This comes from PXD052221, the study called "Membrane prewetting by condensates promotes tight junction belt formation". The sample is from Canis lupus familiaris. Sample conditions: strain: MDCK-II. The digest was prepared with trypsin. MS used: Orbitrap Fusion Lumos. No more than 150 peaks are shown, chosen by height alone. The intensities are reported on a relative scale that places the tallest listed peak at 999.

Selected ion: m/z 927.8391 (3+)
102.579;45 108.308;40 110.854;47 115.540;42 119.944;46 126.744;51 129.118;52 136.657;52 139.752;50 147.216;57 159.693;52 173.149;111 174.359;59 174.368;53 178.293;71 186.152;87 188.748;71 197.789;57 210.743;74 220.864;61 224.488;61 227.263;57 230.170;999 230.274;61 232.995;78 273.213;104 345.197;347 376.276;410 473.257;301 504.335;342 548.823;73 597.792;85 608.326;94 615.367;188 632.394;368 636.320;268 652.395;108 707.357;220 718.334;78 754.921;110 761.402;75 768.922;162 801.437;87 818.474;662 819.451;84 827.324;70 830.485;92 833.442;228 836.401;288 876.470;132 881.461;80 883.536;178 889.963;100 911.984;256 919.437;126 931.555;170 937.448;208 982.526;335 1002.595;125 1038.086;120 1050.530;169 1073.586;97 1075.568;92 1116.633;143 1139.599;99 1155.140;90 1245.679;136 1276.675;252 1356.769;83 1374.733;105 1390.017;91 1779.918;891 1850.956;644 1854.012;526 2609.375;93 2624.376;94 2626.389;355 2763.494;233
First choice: [+229.1629]-DQYAETLK[+229.1629]EENAIWQQK[+229.1629]
Estimated probability: 99%
Chemical formula: C116[13C]12H200N27[15N]3O38; Mass error: +0.0 ppm; Bonds covered: 16 of 16; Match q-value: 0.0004; Order taken from the database: none
Annotation: 230.170 whole tag, 345.197 b1, 376.276 y1, 473.257 b2, 504.335 y2, 608.326 a3, 615.367 y3-17, 632.394 y3, 636.320 b3, 707.357 b4, 768.922 b9^2+, 818.474 y4, 833.442 b10^2+, 836.401 b5, 881.461 b11-18^2+, 919.437 b6-18, 931.555 y5, 937.448 b6, 982.526 b13^2+, 1002.595 y6, 1038.086 y13^2+, 1050.530 b7, 1075.568 b14^2+, 1116.633 y7, 1139.599 b15^2+, 1155.140 y15^2+, 1245.679 y8, 1374.733 y9, 1779.918 b11, 1850.956 b12